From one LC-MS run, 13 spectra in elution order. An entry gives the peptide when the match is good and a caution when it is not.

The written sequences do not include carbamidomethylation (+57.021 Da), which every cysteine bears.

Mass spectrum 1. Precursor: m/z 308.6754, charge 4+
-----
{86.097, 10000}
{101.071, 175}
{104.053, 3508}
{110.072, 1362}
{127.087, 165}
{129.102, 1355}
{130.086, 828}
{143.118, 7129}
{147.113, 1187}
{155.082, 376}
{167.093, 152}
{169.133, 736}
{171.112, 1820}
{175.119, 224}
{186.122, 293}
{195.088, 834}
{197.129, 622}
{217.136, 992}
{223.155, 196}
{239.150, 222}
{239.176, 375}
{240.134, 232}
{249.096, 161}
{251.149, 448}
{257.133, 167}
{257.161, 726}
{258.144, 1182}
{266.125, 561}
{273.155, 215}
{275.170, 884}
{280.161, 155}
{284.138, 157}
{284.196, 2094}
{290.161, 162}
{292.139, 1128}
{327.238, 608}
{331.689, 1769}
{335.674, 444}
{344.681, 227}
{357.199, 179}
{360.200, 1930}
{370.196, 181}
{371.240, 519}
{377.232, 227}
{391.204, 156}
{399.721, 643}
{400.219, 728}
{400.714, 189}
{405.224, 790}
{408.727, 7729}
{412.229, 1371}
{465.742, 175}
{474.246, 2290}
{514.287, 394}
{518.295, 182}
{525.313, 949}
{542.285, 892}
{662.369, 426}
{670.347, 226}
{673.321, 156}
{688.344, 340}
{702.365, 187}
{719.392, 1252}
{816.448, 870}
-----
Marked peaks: 147.113: y1 +K, 275.170: y2 +Q, 412.229: y3 +H, 525.313: y4 +I, 662.369: y5 +H, 331.689: y5++, 719.392: y6 +G, 360.200: y6++, 816.448: y7 +P, 408.727: y7++, 474.246: y8++ +M, 171.112: b2 +IG, 284.196: b3 +I, 129.102: y1-H2O, 130.086: y1-NH3, 257.161: y2-H2O, 258.144: y2-NH3, 702.365: y6-NH3, 344.681: b7-H2O++, 143.118: a2, 127.087: internal-PG-CO, 155.082: internal-PG, 167.093: internal-GH-CO, 195.088: internal-GH, 223.155: internal-HI-CO, 251.149: internal-HI, 266.125: internal-HQ, 292.139: internal-PGH, 405.224: internal-PGHI, 542.285: internal-PGHIH, 86.097: immonium L/I, 101.071: immonium Q, 104.053: immonium M, 110.072: immonium H
Peptide: IGIMPGHIHQK isolated at M+1 [high]
Calculated monoisotopic mass: 1229.6703 Da
Matched intensity: 85%
Bonds covered: 9 of 10

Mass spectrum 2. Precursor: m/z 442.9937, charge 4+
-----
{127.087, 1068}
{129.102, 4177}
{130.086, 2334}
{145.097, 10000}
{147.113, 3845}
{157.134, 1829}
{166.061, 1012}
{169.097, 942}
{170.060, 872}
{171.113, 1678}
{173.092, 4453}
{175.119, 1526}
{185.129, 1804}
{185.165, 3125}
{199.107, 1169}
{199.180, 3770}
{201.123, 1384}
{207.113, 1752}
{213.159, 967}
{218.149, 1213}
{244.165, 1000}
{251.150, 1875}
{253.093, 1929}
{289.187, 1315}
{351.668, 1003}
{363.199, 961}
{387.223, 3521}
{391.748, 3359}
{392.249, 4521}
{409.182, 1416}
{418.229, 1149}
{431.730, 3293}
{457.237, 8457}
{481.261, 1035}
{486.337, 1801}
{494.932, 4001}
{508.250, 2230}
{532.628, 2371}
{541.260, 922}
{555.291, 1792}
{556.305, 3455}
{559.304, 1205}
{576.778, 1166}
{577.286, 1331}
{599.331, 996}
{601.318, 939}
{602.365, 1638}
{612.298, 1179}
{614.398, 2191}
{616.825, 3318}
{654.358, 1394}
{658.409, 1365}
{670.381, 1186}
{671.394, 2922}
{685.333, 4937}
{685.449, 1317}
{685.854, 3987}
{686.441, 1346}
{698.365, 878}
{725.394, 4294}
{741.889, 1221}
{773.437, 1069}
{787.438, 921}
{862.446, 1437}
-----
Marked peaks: 147.113: y1 +K, 218.149: y2 +A, 289.187: y3 +A, 145.097: y3++, 418.229: y4 +E, 555.291: y5 +H, 725.394: y7 +GL, 363.199: y7++, 862.446: y8 +H, 431.730: y8++, 481.261: y9++ +V, 559.304: y11++ +GV, 616.825: y12++ +D, 457.237: y13+++ +H, 741.889: y14++ +I, 494.932: y14+++, 532.628: y15+++ +L, 556.305: y16+++ +A, 173.092: b2 +TA, 129.102: y1-H2O, 130.086: y1-NH3, 201.123: y2-NH3, 157.134: internal-AL-CO, 171.113: internal-GL, 185.129: internal-AL, 251.150: internal-IH, 253.093: internal-HD, 409.182: internal-HDGV
Peptide: TALIHDGVVHGLHEAAK isolated at M+1 [high]
Calculated monoisotopic mass: 1766.9428 Da
Matched intensity: 54%
Bonds covered: 14 of 16

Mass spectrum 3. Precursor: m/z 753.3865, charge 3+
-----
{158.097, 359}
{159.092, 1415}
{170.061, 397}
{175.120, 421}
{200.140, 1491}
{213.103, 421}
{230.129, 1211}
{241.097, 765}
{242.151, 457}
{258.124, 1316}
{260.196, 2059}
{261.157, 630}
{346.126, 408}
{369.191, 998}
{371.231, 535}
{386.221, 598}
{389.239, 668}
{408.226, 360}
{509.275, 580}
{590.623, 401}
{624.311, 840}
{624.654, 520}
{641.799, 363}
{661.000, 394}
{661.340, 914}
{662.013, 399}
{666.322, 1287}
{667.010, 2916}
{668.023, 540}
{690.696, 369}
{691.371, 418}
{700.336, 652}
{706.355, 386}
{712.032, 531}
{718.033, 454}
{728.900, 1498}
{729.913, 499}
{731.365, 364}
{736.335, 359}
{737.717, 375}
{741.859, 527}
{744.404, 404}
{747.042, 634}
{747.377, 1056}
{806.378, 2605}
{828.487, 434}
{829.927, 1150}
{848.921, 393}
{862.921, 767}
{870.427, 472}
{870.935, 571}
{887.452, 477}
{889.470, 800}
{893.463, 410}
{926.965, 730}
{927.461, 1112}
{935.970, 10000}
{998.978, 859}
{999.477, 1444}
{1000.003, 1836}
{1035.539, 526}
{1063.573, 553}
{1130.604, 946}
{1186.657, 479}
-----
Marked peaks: 260.196: y2 +IK, 389.239: y3 +E, 889.470: y7, 1186.657: y10 +PIS, 728.900: y13++ +GGR, 829.927: y15++ +SD, 887.452: y16++ +D, 935.970: y17++ +P, 624.311: y17+++, 1000.003: y18++ +K, 667.010: y18+++, 1035.539: y19++ +A, 690.696: y19+++, 258.124: b2 +WA, 386.221: b3 +K, 998.978: b18++, 371.231: y3-H2O, 926.965: y17-H2O++, 927.461: y17-NH3++, 369.191: b3-NH3, 230.129: a2, 747.042: p-NH3+++, 200.140: internal-AK, 159.092: immonium W, 747.377: p-NH3+++ iso1, 999.477: b18++ iso1
Peptide: WAKPDSDGGRPISHYTVEIK isolated at M+2 [high]
Calculated monoisotopic mass: 2255.1335 Da
Matched intensity: 63%
Bonds covered: 10 of 19

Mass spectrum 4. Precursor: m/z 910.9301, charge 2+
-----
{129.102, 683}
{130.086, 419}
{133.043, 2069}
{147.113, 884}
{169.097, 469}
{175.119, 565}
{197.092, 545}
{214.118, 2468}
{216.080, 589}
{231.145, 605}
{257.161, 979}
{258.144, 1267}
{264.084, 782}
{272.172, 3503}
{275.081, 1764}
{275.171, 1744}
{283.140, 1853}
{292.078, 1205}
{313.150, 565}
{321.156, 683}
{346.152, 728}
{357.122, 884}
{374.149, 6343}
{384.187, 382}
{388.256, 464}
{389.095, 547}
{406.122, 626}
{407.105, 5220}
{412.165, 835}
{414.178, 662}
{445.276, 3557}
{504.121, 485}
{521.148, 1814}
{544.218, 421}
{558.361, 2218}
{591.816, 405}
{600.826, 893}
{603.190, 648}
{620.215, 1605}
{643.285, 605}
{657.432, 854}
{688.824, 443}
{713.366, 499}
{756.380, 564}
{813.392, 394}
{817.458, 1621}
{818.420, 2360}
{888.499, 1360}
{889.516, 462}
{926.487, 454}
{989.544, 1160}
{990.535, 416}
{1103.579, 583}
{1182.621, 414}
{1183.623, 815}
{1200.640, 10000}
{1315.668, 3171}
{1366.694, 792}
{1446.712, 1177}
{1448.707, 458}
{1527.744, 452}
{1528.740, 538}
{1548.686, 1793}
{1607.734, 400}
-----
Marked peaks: 147.113: y1 +K, 275.171: y2 +Q, 388.256: y3 +I, 445.276: y4 +G, 558.361: y5 +L, 657.432: y6 +V, 817.458: y7 +C, 888.499: y8 +A, 989.544: y9 +T, 1103.579: y10 +N, 1200.640: y11 +P, 600.826: y11++, 1315.668: y12 +D, 1446.712: y13 +M, 214.118: b2 +VN, 374.149: b3 +C, 620.215: b5 +MD, 129.102: y1-H2O, 130.086: y1-NH3, 257.161: y2-H2O, 258.144: y2-NH3, 1182.621: y11-H2O, 1183.623: y11-NH3, 591.816: y11-H2O++, 197.092: b2-NH3, 357.122: b3-NH3, 603.190: b5-NH3, 346.152: a3, 264.084: internal-CM-CO, 275.081: internal-NC, 292.078: internal-CM, 313.150: internal-PNT, 384.187: internal-PNTA, 406.122: internal-NCM, 407.105: internal-CMD, 521.148: internal-NCMD, 544.218: internal-PNTAC, 643.285: internal-PNTACV, 133.043: immonium C(cam)
Peptide: VNCMDPNTACVLGIQK isolated at M+1 [high]
Calculated monoisotopic mass: 1818.8427 Da
Matched intensity: 75%
Bonds covered: 14 of 15

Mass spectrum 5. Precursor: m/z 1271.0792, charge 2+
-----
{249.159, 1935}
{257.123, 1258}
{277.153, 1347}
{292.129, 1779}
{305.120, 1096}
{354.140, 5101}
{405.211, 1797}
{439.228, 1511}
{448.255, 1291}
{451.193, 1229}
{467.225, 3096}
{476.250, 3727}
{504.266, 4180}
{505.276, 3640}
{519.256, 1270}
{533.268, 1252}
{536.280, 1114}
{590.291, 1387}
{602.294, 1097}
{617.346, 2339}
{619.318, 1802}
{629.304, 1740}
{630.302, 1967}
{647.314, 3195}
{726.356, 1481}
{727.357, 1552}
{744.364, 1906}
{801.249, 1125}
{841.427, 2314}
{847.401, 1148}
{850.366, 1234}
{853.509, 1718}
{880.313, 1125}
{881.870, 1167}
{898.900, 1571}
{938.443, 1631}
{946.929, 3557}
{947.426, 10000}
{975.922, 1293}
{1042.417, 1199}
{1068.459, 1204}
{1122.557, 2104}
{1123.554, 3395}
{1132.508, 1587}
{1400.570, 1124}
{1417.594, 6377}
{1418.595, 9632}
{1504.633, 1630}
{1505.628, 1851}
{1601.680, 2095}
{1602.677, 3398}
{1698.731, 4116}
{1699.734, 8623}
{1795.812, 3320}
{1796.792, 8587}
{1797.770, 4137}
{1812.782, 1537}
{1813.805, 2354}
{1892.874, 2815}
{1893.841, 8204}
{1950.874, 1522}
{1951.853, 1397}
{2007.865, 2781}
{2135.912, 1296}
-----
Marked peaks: 504.266: y4, 617.346: y5 +L, 847.401: y7 +DD, 1417.594: y13, 1504.633: y14 +S, 1601.680: y15 +P, 1698.731: y16 +P, 1795.812: y17 +P, 1892.874: y18 +P, 946.929: y18++, 277.153: b2 +LY, 405.211: b3 +Q, 533.268: b5 +GA, 590.291: b6 +G, 647.314: b7 +G, 744.364: b8 +P, 841.427: b9 +P, 1122.557: b12 +PPS, 1400.570: y13-NH3, 629.304: b7-H2O, 726.356: b8-H2O, 249.159: a2, 505.276: a5, 619.318: a7, 257.123: internal-QGA, 476.250: internal-PPPPS, 630.302: b7-H2O iso1, 727.357: b8-H2O iso1, 947.426: y18++ iso1, 1123.554: b12 iso1, 1418.595: y13 iso1, 1505.628: y14 iso1, 1602.677: y15 iso1, 1699.734: y16 iso1
Peptide: LYQGAGGPPPPSPGGDEDDDLKDEL isolated at M+2 [high]
Calculated monoisotopic mass: 2538.1398 Da
Matched intensity: 61%
Bonds covered: 13 of 24

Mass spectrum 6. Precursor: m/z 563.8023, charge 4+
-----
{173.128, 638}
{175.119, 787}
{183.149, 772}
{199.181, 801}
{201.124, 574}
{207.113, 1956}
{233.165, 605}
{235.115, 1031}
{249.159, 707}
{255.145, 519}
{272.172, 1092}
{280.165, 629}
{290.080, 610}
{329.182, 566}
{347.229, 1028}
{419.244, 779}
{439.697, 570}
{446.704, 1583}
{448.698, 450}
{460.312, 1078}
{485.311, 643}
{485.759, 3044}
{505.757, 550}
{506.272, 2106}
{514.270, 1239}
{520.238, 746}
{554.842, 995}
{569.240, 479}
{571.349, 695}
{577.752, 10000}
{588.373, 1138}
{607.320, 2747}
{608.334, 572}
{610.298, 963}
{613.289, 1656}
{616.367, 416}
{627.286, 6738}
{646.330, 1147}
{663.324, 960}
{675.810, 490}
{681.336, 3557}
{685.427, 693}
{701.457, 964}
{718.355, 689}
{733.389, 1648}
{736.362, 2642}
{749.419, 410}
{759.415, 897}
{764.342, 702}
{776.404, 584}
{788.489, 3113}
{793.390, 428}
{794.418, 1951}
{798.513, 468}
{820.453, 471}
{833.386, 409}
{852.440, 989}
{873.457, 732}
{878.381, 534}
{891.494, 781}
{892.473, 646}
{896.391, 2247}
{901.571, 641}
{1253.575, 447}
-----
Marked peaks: 347.229: y3 +SLK, 460.312: y4 +L, 588.373: y5 +Q, 701.457: y6 +L, 788.489: y7 +S, 901.571: y8 +L, 627.286: b6, 764.342: b7 +H, 446.704: b8++ +Q, 520.238: b9++ +F, 577.752: b10++ +D, 1253.575: b11 +V, 675.810: b12++ +P, 571.349: y5-NH3, 569.240: b10-NH3++, 329.182: internal-SLQ
Peptide: GRPDNSHQFDVPLSLQLSLK isolated at M+1 [high]
Calculated monoisotopic mass: 2250.1757 Da
Matched intensity: 38%
Bonds covered: 12 of 19

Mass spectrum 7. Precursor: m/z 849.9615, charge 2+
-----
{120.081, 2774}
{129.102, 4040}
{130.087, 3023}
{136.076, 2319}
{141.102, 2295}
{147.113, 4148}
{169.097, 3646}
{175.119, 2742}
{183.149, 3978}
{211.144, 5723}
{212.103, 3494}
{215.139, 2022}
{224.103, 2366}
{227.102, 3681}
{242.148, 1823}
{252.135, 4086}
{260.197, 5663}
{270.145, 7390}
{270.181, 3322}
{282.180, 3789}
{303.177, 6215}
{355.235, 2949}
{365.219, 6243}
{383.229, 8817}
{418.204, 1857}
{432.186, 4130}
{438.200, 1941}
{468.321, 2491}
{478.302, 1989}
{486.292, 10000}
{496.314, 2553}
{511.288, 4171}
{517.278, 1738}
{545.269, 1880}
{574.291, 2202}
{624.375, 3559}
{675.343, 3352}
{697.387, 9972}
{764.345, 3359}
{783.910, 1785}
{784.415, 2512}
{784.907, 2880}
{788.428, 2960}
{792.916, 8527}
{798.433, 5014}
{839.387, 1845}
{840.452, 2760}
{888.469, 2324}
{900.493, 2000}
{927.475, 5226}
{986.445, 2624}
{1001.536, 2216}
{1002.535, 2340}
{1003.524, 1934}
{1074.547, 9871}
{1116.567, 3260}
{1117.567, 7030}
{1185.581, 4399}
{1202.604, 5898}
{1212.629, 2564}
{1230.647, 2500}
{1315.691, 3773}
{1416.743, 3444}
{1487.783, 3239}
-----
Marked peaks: 147.113: y1 +K, 260.197: y2 +I, 486.292: y4 +PE, 697.387: y6 +PN, 798.433: y7 +T, 927.475: y8 +E, 1074.547: y9 +F, 1202.604: y10 +Q, 1315.691: y11 +L, 1416.743: y12 +T, 1487.783: y13 +A, 792.916: y14++ +P, 211.144: b2 +IP, 282.180: b3 +A, 383.229: b4 +T, 496.314: b5 +L, 624.375: b6 +Q, 900.493: b8 +FE, 1001.536: b9 +T, 1212.629: b11 +PN, 129.102: y1-H2O, 130.087: y1-NH3, 1185.581: y10-NH3, 783.910: y14-H2O++, 784.415: y14-NH3++, 365.219: b4-H2O, 478.302: b5-H2O, 183.149: a2, 355.235: a4, 468.321: a5, 840.452: p-H2O++, 141.102: internal-PA-CO, 169.097: internal-PA, 212.103: internal-PN, 215.139: internal-TL, 227.102: internal-PE, 242.148: internal-LQ, 252.135: internal-PAT-H2O, 270.145: internal-PAT, 438.200: internal-PNPE, 511.288: internal-PATLQ, 120.081: immonium F, 1002.535: b9 iso1
Peptide: IPATLQFETPNPEIK isolated at M+1 [high]
Calculated monoisotopic mass: 1696.9036 Da
Matched intensity: 74%
Bonds covered: 12 of 14

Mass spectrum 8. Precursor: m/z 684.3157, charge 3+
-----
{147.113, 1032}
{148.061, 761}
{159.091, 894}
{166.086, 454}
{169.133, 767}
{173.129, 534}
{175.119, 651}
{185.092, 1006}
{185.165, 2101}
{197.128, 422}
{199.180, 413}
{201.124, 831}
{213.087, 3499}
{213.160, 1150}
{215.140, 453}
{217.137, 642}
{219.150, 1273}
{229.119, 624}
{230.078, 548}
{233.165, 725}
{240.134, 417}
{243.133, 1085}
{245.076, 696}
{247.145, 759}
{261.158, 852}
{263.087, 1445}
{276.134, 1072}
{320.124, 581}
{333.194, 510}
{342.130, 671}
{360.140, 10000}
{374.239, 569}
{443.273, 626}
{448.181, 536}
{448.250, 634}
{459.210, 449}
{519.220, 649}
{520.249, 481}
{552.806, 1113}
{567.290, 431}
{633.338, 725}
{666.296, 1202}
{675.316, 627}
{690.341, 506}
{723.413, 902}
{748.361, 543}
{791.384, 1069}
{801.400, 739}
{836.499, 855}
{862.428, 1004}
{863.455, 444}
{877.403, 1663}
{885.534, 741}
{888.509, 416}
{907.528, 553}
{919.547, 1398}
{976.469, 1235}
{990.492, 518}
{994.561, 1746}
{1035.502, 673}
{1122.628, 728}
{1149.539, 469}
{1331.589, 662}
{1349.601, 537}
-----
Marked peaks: 148.061: y1 +E, 263.087: y2 +D, 360.140: y3 +P, 459.210: y4 +V, 520.249: b5, 633.338: b6 +I, 748.361: b7 +D, 877.403: b8 +E, 976.469: b9 +V, 1349.601: b13, 245.076: y2-H2O, 342.130: y3-H2O, 1331.589: b13-H2O, 666.296: b13-H2O++
Peptide: APHDVIDEVNDGSIEVPDE isolated at M+1 [high]
Calculated monoisotopic mass: 2048.9175 Da
Matched intensity: 34%
Bonds covered: 10 of 18

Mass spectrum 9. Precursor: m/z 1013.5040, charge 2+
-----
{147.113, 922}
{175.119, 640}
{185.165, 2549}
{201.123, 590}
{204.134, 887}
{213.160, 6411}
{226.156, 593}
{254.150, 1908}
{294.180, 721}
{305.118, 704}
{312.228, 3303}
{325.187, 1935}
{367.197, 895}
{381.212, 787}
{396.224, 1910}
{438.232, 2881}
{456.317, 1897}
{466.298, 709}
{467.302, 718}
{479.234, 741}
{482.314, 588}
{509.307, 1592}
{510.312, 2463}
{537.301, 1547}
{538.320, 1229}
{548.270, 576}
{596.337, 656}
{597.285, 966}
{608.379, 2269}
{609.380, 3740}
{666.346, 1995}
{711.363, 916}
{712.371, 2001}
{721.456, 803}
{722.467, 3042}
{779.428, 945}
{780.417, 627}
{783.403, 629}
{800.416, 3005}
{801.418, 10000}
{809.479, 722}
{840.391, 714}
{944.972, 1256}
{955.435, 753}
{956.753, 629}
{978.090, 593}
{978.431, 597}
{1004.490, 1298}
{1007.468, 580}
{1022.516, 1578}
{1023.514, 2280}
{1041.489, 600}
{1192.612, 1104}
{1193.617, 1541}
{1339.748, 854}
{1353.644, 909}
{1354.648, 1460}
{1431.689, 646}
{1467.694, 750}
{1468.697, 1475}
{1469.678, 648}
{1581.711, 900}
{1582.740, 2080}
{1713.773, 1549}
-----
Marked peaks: 147.113: y1 +K, 294.180: y2 +F, 381.212: y3 +S, 438.232: y4 +G, 537.301: y5 +V, 666.346: y6 +E, 779.428: y7 +I, 1023.514: y9 +N[Deamidated]E, 1193.617: y11 +GI, 1353.644: y12 +C, 1467.694: y13 +N, 1581.711: y14 +N, 213.160: b2 +VL, 312.228: b3 +V, 1469.678: b13-H2O, 1713.773: b16-NH3, 185.165: a2, 1354.648: y12 iso1, 1468.697: y13 iso1
Peptide: VLVMNNCGIN[Deamidated]EIEVGSFK isolated at M+2 [low] / VLVMNN[Deamidated]CGINEIEVGSFK isolated at M+2 [very low] / VLVMN[Deamidated]NCGINEIEVGSFK isolated at M+2 [very low]

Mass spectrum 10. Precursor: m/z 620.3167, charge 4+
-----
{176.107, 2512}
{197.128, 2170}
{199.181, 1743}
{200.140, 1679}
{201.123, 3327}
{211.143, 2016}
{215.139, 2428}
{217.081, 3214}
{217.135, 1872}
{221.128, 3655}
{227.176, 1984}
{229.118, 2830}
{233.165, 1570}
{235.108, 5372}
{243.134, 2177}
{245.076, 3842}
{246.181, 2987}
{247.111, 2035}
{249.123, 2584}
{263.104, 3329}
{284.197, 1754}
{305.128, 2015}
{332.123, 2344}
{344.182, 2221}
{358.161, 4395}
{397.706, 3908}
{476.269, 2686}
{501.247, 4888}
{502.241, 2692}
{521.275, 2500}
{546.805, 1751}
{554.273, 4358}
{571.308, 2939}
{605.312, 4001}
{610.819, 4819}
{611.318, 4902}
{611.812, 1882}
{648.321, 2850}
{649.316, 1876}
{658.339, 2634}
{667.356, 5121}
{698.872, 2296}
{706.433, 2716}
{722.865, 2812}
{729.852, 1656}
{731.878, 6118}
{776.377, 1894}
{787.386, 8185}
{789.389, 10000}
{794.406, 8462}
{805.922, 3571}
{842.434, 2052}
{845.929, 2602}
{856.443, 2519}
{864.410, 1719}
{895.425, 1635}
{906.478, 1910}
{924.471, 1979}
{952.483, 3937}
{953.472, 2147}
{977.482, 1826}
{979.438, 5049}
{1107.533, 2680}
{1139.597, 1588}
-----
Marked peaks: 246.181: y2 +VK, 476.269: y4 +TE, 605.312: y5 +E, 864.410: y7 +CV, 979.438: y8 +D, 1107.533: y9 +K, 554.273: y9++, 610.819: y10++ +L, 667.356: y11++ +L, 731.878: y12++ +E, 789.389: y13++ +D, 845.929: y14++ +L, 571.308: b5, 658.339: b6 +S, 787.386: b7 +E, 344.182: y6-NH3++, 722.865: y12-H2O++, 211.143: b2-NH3, 358.161: internal-ELD, 611.318: y10++ iso1
Peptide: VKDDLSELDELLKDCVETEVK isolated at M+1 [high]
Calculated monoisotopic mass: 2476.2255 Da
Matched intensity: 41%
Bonds covered: 13 of 20

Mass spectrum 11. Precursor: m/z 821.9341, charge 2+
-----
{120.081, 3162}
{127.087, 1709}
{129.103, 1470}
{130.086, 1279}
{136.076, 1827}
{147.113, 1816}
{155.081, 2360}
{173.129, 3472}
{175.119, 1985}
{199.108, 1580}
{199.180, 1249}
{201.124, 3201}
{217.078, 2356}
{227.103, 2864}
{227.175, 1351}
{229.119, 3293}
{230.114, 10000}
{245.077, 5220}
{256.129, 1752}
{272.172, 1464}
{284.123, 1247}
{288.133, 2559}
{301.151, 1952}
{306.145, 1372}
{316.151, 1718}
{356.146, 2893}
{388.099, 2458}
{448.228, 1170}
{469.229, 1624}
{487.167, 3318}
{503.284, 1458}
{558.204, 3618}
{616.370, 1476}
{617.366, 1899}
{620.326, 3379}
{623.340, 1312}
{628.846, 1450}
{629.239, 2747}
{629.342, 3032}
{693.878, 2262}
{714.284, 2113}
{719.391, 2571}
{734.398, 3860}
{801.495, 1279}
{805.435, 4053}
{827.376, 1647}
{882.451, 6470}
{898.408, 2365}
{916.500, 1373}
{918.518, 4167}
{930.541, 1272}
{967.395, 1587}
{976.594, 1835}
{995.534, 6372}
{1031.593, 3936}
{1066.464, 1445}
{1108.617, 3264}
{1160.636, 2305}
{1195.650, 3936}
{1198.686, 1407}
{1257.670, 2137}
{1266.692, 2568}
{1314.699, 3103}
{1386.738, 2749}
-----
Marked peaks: 175.119: y1 +R, 734.398: y6, 805.435: y7 +A, 918.518: y8 +L, 1031.593: y9 +I, 1160.636: y10 +E, 1386.738: y12 +PE, 693.878: y12++, 155.081: b2 +GP, 256.129: b3 +T, 127.087: a2, 356.146: internal-PEE, 469.229: internal-PEEI, 120.081: immonium F
Peptide: GPTPEEILAGFQNLR isolated at M+1 [high]
Calculated monoisotopic mass: 1640.8522 Da
Matched intensity: 24%
Bonds covered: 8 of 14

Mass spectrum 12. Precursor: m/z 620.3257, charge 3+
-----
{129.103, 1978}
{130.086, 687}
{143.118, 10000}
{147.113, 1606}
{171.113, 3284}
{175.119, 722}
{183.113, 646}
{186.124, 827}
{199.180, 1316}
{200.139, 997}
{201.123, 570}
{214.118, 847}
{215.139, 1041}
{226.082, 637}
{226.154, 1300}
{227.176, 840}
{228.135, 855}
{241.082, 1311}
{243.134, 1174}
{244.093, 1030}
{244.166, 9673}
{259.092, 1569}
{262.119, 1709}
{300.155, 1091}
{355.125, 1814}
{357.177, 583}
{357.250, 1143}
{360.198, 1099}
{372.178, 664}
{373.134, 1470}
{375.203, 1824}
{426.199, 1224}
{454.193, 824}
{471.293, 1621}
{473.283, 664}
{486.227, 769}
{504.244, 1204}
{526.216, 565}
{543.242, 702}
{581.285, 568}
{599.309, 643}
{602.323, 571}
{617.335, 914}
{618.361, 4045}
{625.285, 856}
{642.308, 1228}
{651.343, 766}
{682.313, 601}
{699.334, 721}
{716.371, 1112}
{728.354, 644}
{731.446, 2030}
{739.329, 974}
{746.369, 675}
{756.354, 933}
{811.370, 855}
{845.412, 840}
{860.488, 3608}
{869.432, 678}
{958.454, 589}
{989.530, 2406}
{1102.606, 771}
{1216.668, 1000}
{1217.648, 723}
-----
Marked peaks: 147.113: y1 +K, 244.166: y2 +P, 357.250: y3 +I, 471.293: y4 +N, 618.361: y5 +F, 731.446: y6 +L, 860.488: y7 +E, 989.530: y8 +E, 1102.606: y9 +L, 1216.668: y10 +N, 171.113: b2 +GI, 300.155: b3 +E, 543.242: b5 +EN, 642.308: b6 +V, 756.354: b7 +N, 869.432: b8 +L, 129.103: y1-H2O, 130.086: y1-NH3, 226.154: y2-H2O, 526.216: b5-NH3, 625.285: b6-NH3, 739.329: b7-NH3, 143.118: a2, 728.354: a7, 186.124: internal-NV-CO, 200.139: internal-NL-CO, 214.118: internal-NV, 215.139: internal-IE-CO, 226.082: internal-EN-H2O, 228.135: internal-NL, 241.082: internal-EE-H2O, 243.134: internal-IE, 244.093: internal-EN, 259.092: internal-EE, 262.119: internal-FN, 355.125: internal-EEN-H2O, 357.177: internal-NLE, 372.178: internal-IEE, 373.134: internal-EEN, 375.203: internal-LFN, 504.244: internal-ELFN
Peptide: GIEENVNLEELFNIPK isolated at M+1 [high]
Calculated monoisotopic mass: 1856.9520 Da
Matched intensity: 80%
Bonds covered: 13 of 15

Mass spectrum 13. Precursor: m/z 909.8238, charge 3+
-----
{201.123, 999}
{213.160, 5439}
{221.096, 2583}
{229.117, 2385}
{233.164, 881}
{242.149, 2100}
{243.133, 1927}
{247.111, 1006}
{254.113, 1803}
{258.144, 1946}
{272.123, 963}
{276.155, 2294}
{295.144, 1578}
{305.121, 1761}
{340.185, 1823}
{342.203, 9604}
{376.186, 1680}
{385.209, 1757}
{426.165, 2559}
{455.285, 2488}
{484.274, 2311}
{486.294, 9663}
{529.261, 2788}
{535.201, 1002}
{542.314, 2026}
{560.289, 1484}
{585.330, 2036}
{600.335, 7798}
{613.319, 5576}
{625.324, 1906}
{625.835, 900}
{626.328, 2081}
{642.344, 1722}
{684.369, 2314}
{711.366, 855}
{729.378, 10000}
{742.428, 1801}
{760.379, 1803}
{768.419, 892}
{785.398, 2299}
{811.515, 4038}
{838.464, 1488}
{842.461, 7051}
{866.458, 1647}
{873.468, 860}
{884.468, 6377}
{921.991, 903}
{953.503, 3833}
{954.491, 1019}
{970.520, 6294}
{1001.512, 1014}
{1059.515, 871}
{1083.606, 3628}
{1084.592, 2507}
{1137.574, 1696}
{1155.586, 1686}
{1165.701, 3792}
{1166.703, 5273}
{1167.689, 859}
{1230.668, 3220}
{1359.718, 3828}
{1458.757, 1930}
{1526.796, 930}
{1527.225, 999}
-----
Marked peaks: 276.155: y2 +EK, 486.294: y4 +PL, 600.335: y5 +N, 729.378: y6 +E, 842.461: y7 +I, 970.520: y8 +Q, 1083.606: y9 +L, 1230.668: y10 +F, 1359.718: y11 +E, 873.468: y15++, 921.991: y16++ +P, 213.160: b2 +VI, 342.203: b3 +E, 455.285: b4 +I, 542.314: b5 +S, 785.398: b8 +AN[Deamidated]G, 884.468: b9 +V, 1155.586: b12 +PSS, 258.144: y2-H2O, 953.503: y8-NH3, 711.366: b7-NH3, 866.458: b9-H2O, 1137.574: b12-H2O, 201.123: internal-IS, 229.117: internal-VE, 242.149: internal-LQ, 243.133: internal-IE, 272.123: internal-N[Deamidated]GV, 340.185: internal-PLE, 376.186: internal-VEF, 385.209: internal-PSSL, 484.274: internal-LQIE, 613.319: internal-PSSLVE
Peptide: VIEISAN[Deamidated]GVPSSLVEFLQIENPLEK isolated at M+1 [fairly high]
Calculated monoisotopic mass: 2725.4426 Da
Matched intensity: 67%
Bonds covered: 17 of 24

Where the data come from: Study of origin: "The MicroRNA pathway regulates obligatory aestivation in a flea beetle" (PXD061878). The sample derives from Psylliodes chrysocephalus. Experimental condition: material: whole body, adult females (pool of 4). Proteins were cut into peptides with trypsin. Instrument = Q Exactive; fragmentation = HCD.